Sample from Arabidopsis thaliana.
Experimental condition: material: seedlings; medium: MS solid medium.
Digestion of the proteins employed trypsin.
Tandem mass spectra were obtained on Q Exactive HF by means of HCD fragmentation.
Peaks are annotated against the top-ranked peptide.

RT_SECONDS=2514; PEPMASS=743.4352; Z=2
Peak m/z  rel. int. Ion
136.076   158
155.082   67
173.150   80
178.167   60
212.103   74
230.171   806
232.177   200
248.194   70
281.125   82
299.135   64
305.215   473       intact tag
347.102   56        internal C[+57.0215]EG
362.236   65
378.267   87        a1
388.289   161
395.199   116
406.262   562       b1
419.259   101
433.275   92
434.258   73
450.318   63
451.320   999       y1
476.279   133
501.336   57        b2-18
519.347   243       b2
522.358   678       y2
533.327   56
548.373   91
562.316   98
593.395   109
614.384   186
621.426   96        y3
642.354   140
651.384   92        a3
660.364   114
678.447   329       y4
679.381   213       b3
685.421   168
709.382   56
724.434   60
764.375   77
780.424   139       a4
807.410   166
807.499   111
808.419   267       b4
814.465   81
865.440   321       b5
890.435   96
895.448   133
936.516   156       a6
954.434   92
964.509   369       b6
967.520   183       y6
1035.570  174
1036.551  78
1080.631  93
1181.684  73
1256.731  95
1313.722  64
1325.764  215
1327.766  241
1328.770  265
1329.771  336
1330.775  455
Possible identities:
- [+304.2071]-TLC[+57.0215]EGVAK[+304.2071] 99%
Molecular formula: C52[13C]14H114N12[15N]4O19S
Calculated monoisotopic mass: 1484.8518 Da
Precursor error: +2.7 ppm
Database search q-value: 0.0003
Stretches of unproven order: none